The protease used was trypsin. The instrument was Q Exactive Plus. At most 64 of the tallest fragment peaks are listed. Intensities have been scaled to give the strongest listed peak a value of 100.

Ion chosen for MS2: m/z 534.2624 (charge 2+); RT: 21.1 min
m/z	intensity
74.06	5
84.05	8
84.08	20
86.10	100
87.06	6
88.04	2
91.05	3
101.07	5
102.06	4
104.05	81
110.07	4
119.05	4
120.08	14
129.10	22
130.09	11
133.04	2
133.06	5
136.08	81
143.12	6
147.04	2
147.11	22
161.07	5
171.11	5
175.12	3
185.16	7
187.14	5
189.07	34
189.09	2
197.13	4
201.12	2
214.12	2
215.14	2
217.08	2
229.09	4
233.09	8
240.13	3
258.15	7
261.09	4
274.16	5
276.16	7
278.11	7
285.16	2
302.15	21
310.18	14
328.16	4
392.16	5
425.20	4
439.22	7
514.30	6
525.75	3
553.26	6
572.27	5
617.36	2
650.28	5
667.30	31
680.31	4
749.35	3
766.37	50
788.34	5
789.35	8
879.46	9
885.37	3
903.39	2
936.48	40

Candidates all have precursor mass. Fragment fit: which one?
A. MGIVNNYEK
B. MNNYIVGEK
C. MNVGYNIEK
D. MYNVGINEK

Result: A, MGIVNNYEK. Matched b and y fragment ions: 10 for A, 3 for B, 3 for C and 3 for D.

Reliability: almost certain
Labelled peaks: 84.05 imm E-H2O, 84.08 imm K-NH3, 86.10 imm L/I, 87.06 imm N, 102.06 imm E, 104.05 imm M, 129.10 y1-H2O, 130.09 y1-NH3, 136.08 imm Y, 143.12 internal-GI-CO, 147.11 y1, 161.07 a2, 171.11 internal-GI, 189.07 b2, 214.12 internal-VN, 229.09 internal-NN, 258.15 y2-H2O, 274.16 a3, 276.16 y2, 278.11 internal-NY, 302.15 b3, 328.16 internal-VNN, 392.16 internal-NNY, 439.22 y3, 525.75 prec-NH3(2+), 553.26 y4, 650.28 y5-NH3, 667.30 y5, 749.35 y6-NH3, 766.37 y6, 879.46 y7, 936.48 y8